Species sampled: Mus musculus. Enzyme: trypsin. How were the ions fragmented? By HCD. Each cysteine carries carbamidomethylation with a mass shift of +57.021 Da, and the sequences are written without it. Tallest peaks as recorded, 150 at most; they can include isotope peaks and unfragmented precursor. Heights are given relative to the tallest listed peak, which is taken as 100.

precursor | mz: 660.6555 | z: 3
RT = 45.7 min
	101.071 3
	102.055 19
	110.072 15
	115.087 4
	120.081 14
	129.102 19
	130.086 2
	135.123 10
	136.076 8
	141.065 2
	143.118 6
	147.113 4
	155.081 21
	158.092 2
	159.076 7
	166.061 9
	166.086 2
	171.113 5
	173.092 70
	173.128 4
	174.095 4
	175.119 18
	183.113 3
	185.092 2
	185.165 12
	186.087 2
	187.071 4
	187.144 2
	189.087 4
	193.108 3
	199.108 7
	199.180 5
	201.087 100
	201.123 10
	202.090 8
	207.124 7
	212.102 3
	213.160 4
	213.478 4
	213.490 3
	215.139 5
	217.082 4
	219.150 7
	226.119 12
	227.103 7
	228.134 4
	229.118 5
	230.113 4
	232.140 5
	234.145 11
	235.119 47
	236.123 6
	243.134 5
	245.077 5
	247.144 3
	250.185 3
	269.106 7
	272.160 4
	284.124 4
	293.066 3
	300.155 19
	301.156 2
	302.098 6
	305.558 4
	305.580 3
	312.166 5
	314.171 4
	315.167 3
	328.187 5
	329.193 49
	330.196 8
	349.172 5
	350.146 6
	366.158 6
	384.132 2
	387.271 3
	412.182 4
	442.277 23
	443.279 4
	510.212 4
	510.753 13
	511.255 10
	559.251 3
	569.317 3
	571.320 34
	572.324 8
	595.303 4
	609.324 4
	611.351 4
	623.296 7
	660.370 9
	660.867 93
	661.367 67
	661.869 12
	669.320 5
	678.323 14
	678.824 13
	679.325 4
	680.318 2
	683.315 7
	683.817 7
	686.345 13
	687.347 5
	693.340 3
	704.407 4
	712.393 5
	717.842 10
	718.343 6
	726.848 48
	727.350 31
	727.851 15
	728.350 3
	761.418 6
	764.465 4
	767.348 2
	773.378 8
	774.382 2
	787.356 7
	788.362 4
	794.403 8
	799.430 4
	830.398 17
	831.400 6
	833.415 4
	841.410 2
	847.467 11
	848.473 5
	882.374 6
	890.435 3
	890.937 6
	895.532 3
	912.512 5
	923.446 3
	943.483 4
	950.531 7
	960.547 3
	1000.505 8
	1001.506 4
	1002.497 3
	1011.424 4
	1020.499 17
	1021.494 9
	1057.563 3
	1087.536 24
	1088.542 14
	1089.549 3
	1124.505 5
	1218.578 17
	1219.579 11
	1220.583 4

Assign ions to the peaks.
175.12 -> y1 +R; 232.14 -> y2 +G; 329.19 -> y3 +P; 442.28 -> y4 +I; 571.32 -> y5 +E; 686.35 -> y6 +N(deam); 773.38 -> y7 +S; 830.40 -> y8 +G; 943.48 -> y9 +L; 1000.51 -> y10 +G; 1087.54 -> y11 +S; 1218.58 -> y12 +M; 678.32 -> y13 2+ +H; 726.85 -> y14 2+ +P; 890.44 -> y17 2+ +VID; 201.09 -> b2 +AE; 300.16 -> b3 +V; 158.09 -> y1-NH3; 312.17 -> y3-NH3; 669.32 -> y6-NH3; 717.84 -> y14-H2O 2+; 173.09 -> a2; 272.16 -> a3; 143.12 -> int. GL-CO; 155.08 -> int. PG; 171.11 -> int. GL; 185.17 -> int. VI-CO; 201.12 -> int. EV-CO; 207.12 -> int. PH-CO; 213.16 -> int. VI; 215.14 -> int. EI-CO; 217.08 -> int. N(deam)E-CO; 228.13 -> int. GLG; 229.12 -> int. EV; 235.12 -> int. PH; 243.13 -> int. EI; 245.08 -> int. N(deam)E; 269.11 -> int. HM; 315.17 -> int. SGLG; 328.19 -> int. VID; 350.15 -> int. DPH; 366.16 -> int. PHM; 510.21 -> int. PHMSG; 623.30 -> int. PHMSGL; 102.06 -> immonium E; 110.07 -> immonium H; 174.10 -> a2 M+1; 202.09 -> b2 M+1; 236.12 -> int. PH M+1; 301.16 -> b3 M+1; 330.20 -> y3 M+1; 443.28 -> y4 M+1; 572.32 -> y5 M+1; 678.82 -> y13 2+ M+1; 679.33 -> y13 2+ M+2; 687.35 -> y6 M+1; 718.34 -> y14-H2O 2+ M+1; 727.35 -> y14 2+ M+1; 727.85 -> y14 2+ M+2; 728.35 -> y14 2+ M+3; 774.38 -> y7 M+1; 831.40 -> y8 M+1; 890.94 -> y17 2+ M+1; 1001.51 -> y10 M+1; 1088.54 -> y11 M+1; 1089.55 -> y11 M+2; 1219.58 -> y12 M+1; 1220.58 -> y12 M+2

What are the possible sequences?
AEVIDPHMSGLGSN(deam)EIPGR
Posterior probability: 0.99
Also possible: none

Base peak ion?
The annotation at m/z 201.087 is b2, which stands for the first 2 residues (AE), charge 1+.